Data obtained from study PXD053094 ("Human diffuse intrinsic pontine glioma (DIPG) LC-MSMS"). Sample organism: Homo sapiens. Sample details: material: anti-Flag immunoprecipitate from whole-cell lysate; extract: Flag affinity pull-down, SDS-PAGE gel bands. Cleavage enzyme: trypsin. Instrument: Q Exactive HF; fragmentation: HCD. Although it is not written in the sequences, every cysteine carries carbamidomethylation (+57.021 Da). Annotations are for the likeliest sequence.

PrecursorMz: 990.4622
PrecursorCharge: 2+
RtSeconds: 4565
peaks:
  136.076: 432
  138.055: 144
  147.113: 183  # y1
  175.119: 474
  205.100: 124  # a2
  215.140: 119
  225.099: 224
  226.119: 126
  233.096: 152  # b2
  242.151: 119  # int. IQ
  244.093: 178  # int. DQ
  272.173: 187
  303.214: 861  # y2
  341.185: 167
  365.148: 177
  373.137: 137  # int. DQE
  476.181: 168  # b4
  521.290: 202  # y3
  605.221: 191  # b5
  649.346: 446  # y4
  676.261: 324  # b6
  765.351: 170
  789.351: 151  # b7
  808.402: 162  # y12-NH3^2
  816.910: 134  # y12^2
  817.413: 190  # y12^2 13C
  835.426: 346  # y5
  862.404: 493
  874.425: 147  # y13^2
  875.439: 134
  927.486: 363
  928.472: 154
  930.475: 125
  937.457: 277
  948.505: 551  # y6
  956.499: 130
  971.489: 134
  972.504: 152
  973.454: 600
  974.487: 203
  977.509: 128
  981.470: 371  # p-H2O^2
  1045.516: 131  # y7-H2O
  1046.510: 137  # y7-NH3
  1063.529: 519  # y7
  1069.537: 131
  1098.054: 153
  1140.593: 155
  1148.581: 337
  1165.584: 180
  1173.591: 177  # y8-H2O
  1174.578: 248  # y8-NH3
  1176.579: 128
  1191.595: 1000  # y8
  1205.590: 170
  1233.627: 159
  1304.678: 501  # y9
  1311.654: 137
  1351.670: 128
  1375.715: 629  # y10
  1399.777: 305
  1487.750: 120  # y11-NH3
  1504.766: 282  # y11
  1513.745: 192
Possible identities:
- MTDQEAIQDLWQW(+31.99)RK, strong, 90%
Chemical formula: C86H130N24O28S; Share of listed intensity explained: 55%; Bonds covered: 13 of 14; Protein: Nucleophosmin (NPM1, P06748); Order taken from the database: M1-T2